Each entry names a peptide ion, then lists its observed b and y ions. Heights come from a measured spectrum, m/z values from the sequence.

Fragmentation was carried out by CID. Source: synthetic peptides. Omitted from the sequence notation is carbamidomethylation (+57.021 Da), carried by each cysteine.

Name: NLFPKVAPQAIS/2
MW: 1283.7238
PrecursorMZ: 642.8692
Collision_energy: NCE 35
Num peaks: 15
219.134 1 y2
228.134 4 b2
375.203 24 b3
498.287 4 b9 2+
515.282 11 y5
529.306 8 y10 2+
533.806 95 b10 2+
586.320 3 y6
590.348 100 b11 2+
699.419 3 b6
770.456 12 b7
910.536 27 y9
995.567 2 b9
1057.604 7 y10
1066.604 13 b10

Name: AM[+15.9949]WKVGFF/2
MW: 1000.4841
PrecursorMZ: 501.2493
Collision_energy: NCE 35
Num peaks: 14
166.086 10 y1
219.080 22 b2
313.155 6 y2
370.176 3 y3
405.159 18 b3
418.710 10 b7 2+
465.731 22 y7 2+
469.245 45 y4
533.254 4 b4
597.340 18 y5
632.323 10 b5
689.344 6 b6
783.419 100 y6
836.412 28 b7

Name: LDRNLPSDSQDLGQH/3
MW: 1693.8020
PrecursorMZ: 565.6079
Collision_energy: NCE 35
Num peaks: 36
227.624 2 y4 2+
229.118 3 b2
284.135 3 y2
306.677 3 b5 2+
341.157 44 y3
349.167 6 y6 2+
355.203 13 b6 2+
385.219 6 b3
392.683 15 y7 2+
398.719 10 b7 2+
450.196 5 y8 2+
454.241 32 y4
456.233 35 b8 2+
493.712 13 y9 2+
499.262 19 b4
499.749 23 b9 2+
542.239 82 y10 2+
569.268 6 y5
598.781 5 y11 2+
612.346 100 b5
621.291 48 b11 2+
655.802 5 y12 2+
677.833 42 b12 2+
697.326 21 y6
706.344 11 b13 2+
709.399 8 b6
733.853 5 y13 2+
770.374 10 b14 2+
784.358 29 y7
791.366 8 y14 2+
796.431 13 b7
899.385 8 y8
911.458 13 b8
986.417 6 y9
998.490 5 b9
1083.470 2 y10

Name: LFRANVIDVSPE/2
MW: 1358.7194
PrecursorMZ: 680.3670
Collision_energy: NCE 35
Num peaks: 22
245.113 43 y2
332.145 33 y3
417.261 2 b3
431.214 2 y4
465.264 1 b8 2+
488.298 2 b4
514.798 3 b9 2+
546.241 8 y5
550.291 4 y10 2+
558.314 6 b10 2+
602.341 3 b5
606.840 7 b11 2+
623.825 3 y11 2+
659.325 8 y6
701.409 9 b6
758.393 1 y7
814.493 24 b7
929.520 12 b8
943.473 2 y9
1028.589 71 b9
1099.574 2 y10
1115.621 100 b10

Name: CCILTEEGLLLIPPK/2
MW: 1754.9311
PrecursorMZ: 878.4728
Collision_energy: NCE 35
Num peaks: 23
321.069 3 b2
341.218 74 y3
434.153 9 b3
454.302 7 y4
547.237 4 b4
567.386 4 y5
648.284 2 b5
680.471 6 y6
777.327 4 b6
793.555 4 y7
850.576 15 y8
906.370 3 b7
963.391 2 b8
979.619 10 y9
1076.475 6 b9
1108.661 10 y10
1189.559 10 b10
1209.709 20 y11
1302.643 26 b11
1322.793 16 y12
1415.727 100 b12
1435.877 5 y13
1512.780 2 b13

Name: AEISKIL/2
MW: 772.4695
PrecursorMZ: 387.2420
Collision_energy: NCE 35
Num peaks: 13
132.102 5 y1
201.087 53 b2
245.186 2 y2
287.202 3 y5 2+
314.171 13 b3
321.695 1 b6 2+
351.723 2 y6 2+
373.281 6 y3
401.203 2 b4
460.313 31 y4
529.298 4 b5
573.397 100 y5
642.382 15 b6

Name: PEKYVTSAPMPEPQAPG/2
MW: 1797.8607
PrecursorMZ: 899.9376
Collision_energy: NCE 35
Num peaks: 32
355.198 8 b3
469.241 33 y5
518.261 6 b4
598.283 4 y6
601.300 2 b11 2+
617.329 20 b5
665.821 3 b12 2+
695.336 52 y7
714.347 7 b13 2+
718.377 25 b6
778.377 10 b14 2+
786.890 8 y15 2+
805.409 73 b7
813.895 38 b15 2+
826.376 11 y8
851.411 5 y16 2+
862.422 19 b16 2+
876.446 100 b8
923.429 92 y9
973.499 4 b9
994.466 38 y10
1081.498 19 y11
1104.539 60 b10
1182.546 22 y12
1201.592 3 b11
1281.614 4 y13
1330.635 44 b12
1427.688 1 b13
1444.678 4 y14
1555.746 7 b14
1572.773 3 y15
1626.783 14 b15